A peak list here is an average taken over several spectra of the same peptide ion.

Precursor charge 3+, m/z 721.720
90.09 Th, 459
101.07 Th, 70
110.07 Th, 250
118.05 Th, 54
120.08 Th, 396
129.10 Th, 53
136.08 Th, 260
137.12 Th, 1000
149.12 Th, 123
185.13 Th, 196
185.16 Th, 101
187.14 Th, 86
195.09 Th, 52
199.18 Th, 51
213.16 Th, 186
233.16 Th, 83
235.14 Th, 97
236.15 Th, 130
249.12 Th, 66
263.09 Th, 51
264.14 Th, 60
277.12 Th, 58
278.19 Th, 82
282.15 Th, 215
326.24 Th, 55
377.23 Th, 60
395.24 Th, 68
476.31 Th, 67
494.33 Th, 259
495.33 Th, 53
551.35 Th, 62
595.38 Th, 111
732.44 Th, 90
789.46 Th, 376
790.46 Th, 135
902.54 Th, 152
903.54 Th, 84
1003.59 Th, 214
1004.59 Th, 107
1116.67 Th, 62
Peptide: SK(cr)IFEDNSLTIGHTPLVR(cr) (prob. 90%)
Elemental formula: C98H155N25O30
Matched intensity: 14%
Source protein: Cysteine synthase A (cysK, P0ABK5)
Position in protein: 2-19
Stretches of unproven order: S1-I3, F4-R18
Fragment assignments:
m/z 110.07: Imm-H
m/z 120.08: Imm-F
m/z 199.18: b3++
m/z 902.54: b7 or b16-H2O++

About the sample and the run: Species: Escherichia coli. MS/MS fragmentation: HCD. Fragment masses are of low resolution, good to about 0.5 m/z.